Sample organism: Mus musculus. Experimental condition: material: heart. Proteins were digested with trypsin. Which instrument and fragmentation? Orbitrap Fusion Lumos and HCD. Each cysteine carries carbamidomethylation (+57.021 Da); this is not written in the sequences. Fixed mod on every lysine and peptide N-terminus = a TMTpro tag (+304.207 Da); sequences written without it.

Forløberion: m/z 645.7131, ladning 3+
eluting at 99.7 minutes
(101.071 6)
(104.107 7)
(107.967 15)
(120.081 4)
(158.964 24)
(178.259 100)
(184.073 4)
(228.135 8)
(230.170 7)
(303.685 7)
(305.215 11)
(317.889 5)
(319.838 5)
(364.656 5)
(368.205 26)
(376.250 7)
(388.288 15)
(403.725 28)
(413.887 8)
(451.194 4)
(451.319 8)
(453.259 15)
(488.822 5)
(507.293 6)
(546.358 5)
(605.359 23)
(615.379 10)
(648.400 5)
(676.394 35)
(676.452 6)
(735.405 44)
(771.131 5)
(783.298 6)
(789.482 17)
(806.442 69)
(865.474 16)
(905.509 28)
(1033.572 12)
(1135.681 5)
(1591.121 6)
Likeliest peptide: AMVEAVQLIAD[-18.0106]GK, fairly confident, 90%
Modified residues: dehydration on D11
Elemental formula: C74[13C]14H149N17[15N]4O24S
Calculated monoisotopic mass: 1934.1156 Da
Error: +1.0 ppm
Share of listed intensity explained: 44%
Bonds covered: 10 of 12
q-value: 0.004
From protein: Mitochondrial 10-formyltetrahydrofolate dehydrogenase (Aldh1l2, Q8K009)
Residues: 197-209
Precursor neutral mass: 1934.117 Da
Stretches of unproven order: V3-E4, D11-G12
Annotated peaks: 101.071 = imm(Q) | 228.135 = internal VQ | 305.215 = tag ion | 376.250 = b1 | 451.319 = y1 | 507.293 = b2 | 605.359 = y3 | 676.394 = y4 | 735.405 = b4 | 789.482 = y5 | 806.442 = b5 | 905.509 = b6 | 1033.572 = b7